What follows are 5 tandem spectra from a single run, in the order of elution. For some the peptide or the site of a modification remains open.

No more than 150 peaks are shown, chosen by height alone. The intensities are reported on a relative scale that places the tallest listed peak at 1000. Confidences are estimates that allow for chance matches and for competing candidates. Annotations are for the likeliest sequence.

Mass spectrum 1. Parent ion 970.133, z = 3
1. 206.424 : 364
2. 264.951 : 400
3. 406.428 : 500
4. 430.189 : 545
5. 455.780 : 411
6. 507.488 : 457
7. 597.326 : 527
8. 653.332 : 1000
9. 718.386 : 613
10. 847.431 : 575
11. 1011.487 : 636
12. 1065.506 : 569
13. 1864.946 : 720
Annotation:
718.386,y7
847.431,y8
1065.506,y10
Rank 1: M[Oxidation]LDSHYQISIYYIISM[Oxidation]AEASSNLAR
Probability: 60%

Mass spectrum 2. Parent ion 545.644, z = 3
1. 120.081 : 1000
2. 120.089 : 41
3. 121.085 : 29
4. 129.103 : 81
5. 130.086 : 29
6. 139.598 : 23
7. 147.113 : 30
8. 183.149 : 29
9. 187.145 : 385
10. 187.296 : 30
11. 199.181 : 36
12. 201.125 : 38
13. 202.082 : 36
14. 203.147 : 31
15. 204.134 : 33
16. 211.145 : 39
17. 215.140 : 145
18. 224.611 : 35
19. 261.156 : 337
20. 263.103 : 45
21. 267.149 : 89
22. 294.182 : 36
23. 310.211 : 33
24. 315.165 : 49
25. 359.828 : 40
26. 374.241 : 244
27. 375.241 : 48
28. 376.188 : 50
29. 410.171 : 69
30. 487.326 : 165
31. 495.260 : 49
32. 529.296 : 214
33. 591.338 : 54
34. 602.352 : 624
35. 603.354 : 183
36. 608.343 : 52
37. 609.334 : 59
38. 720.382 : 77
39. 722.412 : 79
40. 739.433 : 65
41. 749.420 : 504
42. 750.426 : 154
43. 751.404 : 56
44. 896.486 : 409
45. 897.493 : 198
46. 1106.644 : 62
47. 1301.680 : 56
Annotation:
120.081,immonium F
121.085,immonium F isotope
129.103,y1-H2O
130.086,y1-NH3
147.113,y1
183.149,int PL-CO
187.145,a2
202.082,int NS
204.134,y2
211.145,int PL
215.140,b2
261.156,y3
263.103,int FD
310.211,b3-H2O
315.165,int LNS
374.241,y4
375.241,y4 isotope
376.188,int FDI
410.171,int FFD
487.326,y5
529.296,b5
602.352,y6
603.354,y6 isotope
608.343,b6-H2O
609.334,b6-NH3
722.412,b7-NH3
739.433,b7
749.420,y7
750.426,y7 isotope
896.486,y8
897.493,y8 isotope
Rank 1: TLLNSPLFFDILGGK
Probability: 99%

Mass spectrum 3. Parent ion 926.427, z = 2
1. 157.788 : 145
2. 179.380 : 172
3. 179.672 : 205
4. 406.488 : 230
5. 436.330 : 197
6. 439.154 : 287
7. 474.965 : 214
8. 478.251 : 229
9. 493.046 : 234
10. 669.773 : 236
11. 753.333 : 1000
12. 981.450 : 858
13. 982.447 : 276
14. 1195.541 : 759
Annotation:
753.333,y6
981.450,y8
982.447,y8 isotope
1195.541,y10
Rank 1: GIEDELDVVEGMQFDR
Probability: 60%

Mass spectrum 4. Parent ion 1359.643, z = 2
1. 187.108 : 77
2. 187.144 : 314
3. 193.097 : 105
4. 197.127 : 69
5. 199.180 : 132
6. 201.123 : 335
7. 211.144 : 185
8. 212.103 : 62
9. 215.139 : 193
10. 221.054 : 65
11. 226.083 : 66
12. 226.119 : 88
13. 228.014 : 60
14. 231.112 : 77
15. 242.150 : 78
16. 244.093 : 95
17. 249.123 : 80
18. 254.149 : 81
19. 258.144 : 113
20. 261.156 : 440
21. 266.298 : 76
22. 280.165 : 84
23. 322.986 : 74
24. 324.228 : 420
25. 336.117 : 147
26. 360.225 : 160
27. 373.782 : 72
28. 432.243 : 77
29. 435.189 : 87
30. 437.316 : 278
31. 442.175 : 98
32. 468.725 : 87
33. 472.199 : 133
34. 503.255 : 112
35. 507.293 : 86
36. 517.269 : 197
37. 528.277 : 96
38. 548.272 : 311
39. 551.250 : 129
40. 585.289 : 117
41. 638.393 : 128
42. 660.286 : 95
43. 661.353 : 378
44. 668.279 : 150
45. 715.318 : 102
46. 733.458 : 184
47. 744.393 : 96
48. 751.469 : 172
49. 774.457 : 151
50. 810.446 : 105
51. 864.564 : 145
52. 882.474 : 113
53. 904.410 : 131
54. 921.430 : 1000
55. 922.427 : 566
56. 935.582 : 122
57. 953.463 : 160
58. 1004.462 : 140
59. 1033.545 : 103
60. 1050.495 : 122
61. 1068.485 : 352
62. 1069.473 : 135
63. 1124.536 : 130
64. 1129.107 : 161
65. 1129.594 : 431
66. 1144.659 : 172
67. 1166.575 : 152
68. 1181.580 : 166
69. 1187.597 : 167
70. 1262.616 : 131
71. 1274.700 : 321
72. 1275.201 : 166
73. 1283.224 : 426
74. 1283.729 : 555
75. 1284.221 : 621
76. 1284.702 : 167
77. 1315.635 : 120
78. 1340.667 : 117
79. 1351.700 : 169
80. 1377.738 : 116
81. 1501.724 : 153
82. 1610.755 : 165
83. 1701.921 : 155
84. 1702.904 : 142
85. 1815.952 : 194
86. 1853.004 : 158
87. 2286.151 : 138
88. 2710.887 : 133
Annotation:
193.097,a2
254.149,int PGV
336.117,b3
435.189,b4
548.272,b5
661.353,b6
668.279,y5
904.410,y8-NH3
921.430,y8
922.427,y8 isotope
1004.462,y9-CH4SO
1068.485,y9
1315.635,b12-H2O
Rank 1: GYDVLLLSDEIDAFVM[Oxidation]PGVNEYDK
Probability: 90%

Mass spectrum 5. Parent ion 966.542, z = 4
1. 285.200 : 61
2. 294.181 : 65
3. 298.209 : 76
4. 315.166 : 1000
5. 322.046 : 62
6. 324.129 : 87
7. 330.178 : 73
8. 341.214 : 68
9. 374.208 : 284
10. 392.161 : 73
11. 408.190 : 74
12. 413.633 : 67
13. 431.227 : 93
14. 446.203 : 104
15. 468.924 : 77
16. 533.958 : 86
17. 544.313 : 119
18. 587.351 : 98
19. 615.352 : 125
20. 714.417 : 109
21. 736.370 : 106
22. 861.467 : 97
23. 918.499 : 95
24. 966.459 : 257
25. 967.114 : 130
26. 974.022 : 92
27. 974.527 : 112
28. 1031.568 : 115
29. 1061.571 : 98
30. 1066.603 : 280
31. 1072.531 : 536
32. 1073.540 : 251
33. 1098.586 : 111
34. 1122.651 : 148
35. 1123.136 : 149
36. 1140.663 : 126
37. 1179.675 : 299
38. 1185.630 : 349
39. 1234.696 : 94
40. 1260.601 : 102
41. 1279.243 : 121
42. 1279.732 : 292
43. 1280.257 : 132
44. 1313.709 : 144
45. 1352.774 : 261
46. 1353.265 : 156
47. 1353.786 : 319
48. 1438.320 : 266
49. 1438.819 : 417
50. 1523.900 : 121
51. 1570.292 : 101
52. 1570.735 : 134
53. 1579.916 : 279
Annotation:
315.166,b3
374.208,int PYL
392.161,int MPY
431.227,int PYLG
446.203,b4
544.313,int PYLGL
615.352,int PYLGLA
974.022,y16++
974.527,y16++ isotope
1072.531,y9
1073.540,y9 isotope
1122.651,y19++
1185.630,y10
1279.243,y22++
1313.709,y11
1352.774,y23++
1353.265,y23++ isotope
Rank 1: SVQMPYLGLAVFSLLLALIMYLLKLPDVEKEMPK
Probability: 45%
Next best: SVQMPYLGLAVFSLILALIMYLLKLPDVEKEMPK (45%)

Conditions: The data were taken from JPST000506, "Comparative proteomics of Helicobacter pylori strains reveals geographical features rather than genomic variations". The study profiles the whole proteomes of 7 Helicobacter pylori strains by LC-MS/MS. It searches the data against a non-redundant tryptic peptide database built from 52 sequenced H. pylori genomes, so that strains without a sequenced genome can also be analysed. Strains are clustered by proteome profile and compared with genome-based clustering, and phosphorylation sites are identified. Bacterial cell lysates digested with trypsin, with phosphopeptide analysis; LC-MS/MS on Q Exactive and TripleTOF 5600 instruments. enzyme=trypsin.